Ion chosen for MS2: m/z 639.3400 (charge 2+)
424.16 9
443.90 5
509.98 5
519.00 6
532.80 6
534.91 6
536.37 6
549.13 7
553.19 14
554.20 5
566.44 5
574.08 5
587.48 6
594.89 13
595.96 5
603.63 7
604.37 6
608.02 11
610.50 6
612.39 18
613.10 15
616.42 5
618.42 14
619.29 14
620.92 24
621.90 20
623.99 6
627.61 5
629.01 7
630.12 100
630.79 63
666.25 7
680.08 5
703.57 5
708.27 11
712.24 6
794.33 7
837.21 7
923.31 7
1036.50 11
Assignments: y3 +YNK (424.16); y4 +E (553.19); y5 +I (666.25); y6 +Q (794.33); y7 +E (923.31); y8 +L (1036.50); b5 (612.39); b6-17 (708.27); parent-18^2 (630.12); y4 M+1 (554.20)
Likeliest peptide: QLLEQIEYNK
Confidence: 99%
Competing matches: none
Precursor mass error: -0.7 ppm | Matched intensity: 38% | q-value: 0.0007 | Measured neutral mass: 1276.665 Da

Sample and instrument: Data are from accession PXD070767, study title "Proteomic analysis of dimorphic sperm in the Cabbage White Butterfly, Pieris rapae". organism=Pieris rapae rapae. Recorded for this sample: health: wild-caught adult male. Protease for the digest: trypsin. MS instrument: Orbitrap Fusion Lumos | fragmentation: CID. Low-resolution MS/MS; allow 0.5 m/z on fragment masses.